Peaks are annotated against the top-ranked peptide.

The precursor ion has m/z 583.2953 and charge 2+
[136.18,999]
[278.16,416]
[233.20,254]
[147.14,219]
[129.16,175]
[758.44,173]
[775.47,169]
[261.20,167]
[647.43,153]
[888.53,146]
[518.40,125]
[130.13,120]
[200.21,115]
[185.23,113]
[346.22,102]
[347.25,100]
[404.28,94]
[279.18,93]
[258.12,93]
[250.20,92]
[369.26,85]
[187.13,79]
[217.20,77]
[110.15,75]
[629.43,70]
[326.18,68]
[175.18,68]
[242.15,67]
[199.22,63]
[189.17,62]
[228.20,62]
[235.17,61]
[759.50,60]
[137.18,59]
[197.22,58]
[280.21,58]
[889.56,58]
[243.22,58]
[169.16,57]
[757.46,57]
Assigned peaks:
* 147.14 = y1 +K
* 347.25 = y3 +SI
* 404.28 = y4 +G
* 518.40 = y5 +N
* 647.43 = y6 +E
* 775.47 = y7 +Q
* 888.53 = y8 +I
* 278.16 = b2 +YN
* 129.16 = y1-H2O
* 242.15 = y2-H2O
* 629.43 = y6-H2O
* 757.46 = y7-H2O
* 758.44 = y7-NH3
* 261.20 = b2-NH3
* 250.20 = a2
* 759.50 = y7-NH3 13C
* 889.56 = y8 13C
Best candidate: YNIQENGSIK (prob. 99%)
Chemical formula: C50H80N14O18
Monoisotopic mass: 1164.5775 Da
Intensity explained: 45%
Backbone bonds with an ion: 7 of 9
Residues whose order the peaks leave open: Y1-N2, S8-I9

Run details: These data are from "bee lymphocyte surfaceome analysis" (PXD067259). The material is from Apis mellifera. Recorded for this sample: material: hemocytes; extract: cell-surface tryptic shaving peptides. Proteins were proteolysed with trypsin. Note that the data were acquired on Orbitrap Exploris 240 with HCD fragmentation. Expect fragment mass errors of up to 0.5 m/z.